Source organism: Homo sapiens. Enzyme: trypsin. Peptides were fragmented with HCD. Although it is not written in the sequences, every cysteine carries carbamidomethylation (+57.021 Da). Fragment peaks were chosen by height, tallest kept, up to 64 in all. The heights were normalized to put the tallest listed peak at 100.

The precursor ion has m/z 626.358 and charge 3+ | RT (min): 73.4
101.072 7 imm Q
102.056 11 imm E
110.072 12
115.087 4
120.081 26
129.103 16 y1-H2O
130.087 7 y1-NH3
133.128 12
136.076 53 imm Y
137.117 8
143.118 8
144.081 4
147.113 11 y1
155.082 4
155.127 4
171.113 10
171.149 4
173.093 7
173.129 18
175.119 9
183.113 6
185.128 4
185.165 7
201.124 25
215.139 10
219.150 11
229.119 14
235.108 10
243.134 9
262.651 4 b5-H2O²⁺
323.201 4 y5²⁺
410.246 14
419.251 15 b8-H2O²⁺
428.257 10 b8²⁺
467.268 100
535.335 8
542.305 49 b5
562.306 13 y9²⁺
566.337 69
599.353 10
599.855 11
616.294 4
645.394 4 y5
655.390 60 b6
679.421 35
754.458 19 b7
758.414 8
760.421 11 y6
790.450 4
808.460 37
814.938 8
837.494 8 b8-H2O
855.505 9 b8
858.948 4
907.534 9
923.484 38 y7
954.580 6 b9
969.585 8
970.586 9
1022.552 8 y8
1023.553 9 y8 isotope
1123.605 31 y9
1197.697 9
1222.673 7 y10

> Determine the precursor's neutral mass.
Applying (m/z − 1.00728) × 3 yields 1876.052 Da.

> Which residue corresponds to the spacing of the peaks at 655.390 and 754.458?
Difference 99.068, in line with valine (V) (residue mass 99.068).

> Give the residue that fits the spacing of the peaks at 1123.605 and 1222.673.
The residue mass of valine (V) is 99.068, which matches the gap of 99.068.

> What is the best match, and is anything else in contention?
RAVSQIVTVYDKLQEK - secure

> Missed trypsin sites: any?
Missed cleavages: 2; C-terminal to R1 and K12.